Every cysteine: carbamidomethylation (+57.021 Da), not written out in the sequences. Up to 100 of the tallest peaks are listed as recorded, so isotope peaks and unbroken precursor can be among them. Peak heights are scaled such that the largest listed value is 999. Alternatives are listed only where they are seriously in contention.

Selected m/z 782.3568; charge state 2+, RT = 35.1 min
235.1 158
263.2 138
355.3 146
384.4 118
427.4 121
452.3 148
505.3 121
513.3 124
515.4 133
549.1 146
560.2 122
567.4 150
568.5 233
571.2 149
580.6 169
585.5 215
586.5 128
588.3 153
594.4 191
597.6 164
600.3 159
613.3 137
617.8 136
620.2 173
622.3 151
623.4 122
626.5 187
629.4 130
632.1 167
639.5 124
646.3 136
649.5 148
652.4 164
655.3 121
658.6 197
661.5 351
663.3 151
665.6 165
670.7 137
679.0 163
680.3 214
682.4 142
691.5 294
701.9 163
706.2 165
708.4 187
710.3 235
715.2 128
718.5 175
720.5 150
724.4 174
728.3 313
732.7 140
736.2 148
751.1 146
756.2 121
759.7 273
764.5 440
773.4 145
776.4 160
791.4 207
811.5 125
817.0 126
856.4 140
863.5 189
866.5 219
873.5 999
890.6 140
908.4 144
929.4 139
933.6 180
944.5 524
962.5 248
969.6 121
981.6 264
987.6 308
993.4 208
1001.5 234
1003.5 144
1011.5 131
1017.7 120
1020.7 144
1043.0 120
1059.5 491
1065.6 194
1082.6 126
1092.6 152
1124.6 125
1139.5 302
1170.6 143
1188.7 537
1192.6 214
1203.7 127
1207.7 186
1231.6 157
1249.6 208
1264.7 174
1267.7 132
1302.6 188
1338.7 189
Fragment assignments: 661.5 y5, 776.4 y6, 873.5 y7, 944.5 y8, 1059.5 y9, 1188.7 y10, 263.2 b2, 505.3 b4, 620.2 b5, 1302.6 b11, 1170.6 y10-H2O, 773.4 precursor-H2O 2+
Assignment: DFIEDAPDWNVSR
Conf.: confident, 99%
Also possible: none in contention
Modifications: none
Formula: C69H98N18O24
Intensity explained: 21%
Bonds covered: 8 of 12
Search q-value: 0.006
Residues the ladder does not order: D1-F2, W9-V11, S12-R13

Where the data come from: Recorded for this sample: run type: fraction series; organism: Candidatus Nanohaloarchaeum antarcticus with Halorubrum lacusprofundi (enrichment co-culture); material: cells (whole cell protein extract); extract: SDS-PAGE gel slice, in-gel trypsin digest; fraction: gel slice 175-315 kDa. Digestion of the proteins employed trypsin. For these measurements the instrument was Orbitrap Fusion Lumos. Fragments were measured at unit resolution, so match them within 0.5 m/z.